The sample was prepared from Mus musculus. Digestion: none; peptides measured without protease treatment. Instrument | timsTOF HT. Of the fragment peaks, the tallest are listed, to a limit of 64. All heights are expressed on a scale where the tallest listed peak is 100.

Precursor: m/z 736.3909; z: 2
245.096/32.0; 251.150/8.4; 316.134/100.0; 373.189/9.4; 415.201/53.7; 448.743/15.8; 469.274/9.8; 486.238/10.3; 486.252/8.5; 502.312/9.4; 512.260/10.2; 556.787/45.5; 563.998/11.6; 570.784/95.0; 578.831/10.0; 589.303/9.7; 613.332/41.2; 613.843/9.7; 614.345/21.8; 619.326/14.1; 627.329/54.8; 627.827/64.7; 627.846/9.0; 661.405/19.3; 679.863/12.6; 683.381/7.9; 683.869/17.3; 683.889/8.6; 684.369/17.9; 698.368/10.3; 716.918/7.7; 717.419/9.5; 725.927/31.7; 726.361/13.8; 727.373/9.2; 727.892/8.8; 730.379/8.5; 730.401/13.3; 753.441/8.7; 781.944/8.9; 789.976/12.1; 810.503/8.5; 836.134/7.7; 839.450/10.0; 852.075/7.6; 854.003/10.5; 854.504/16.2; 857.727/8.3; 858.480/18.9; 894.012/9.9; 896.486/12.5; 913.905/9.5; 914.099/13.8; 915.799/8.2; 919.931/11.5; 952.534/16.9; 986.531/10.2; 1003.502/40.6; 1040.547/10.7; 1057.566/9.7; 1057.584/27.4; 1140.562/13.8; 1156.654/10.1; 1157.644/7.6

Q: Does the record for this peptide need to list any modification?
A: Yes. To be listed: acetylation on the N-terminus.

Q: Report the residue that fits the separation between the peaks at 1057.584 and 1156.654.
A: The separation is 99.070, consistent with valine (V) at residue mass 99.068.

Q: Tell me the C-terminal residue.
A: Serine (S)

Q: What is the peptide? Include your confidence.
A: [Acetyl]-AMAVAQKFNHLLS
P(correct): 0.99
Other contenders: none found

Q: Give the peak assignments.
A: b2 (245.10) | int HL (251.15) | b3 (316.13) | int MAVA (373.19) | b4 (415.20) | y4 (469.27) | b5 (486.24) | int FNHL (512.26) | b10²⁺ (570.78) | y10²⁺ (578.83) | y11²⁺ (614.35) | b11²⁺ (627.33) | b11²⁺ iso1 (627.83) | y12²⁺ (679.86) | b12²⁺ (683.87) | b12²⁺ iso1 (684.37) | precursor-H2O²⁺ (727.37) | y6 (730.38) | y7 (858.48) | y8 (986.53) | b9 (1003.50) | y9-NH3 (1040.55) | y9 (1057.58) | b10 (1140.56) | y10 (1156.65)

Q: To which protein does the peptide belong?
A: Membrane progestin receptor alpha (Paqr7, Q80ZE4), residues 2 to 14.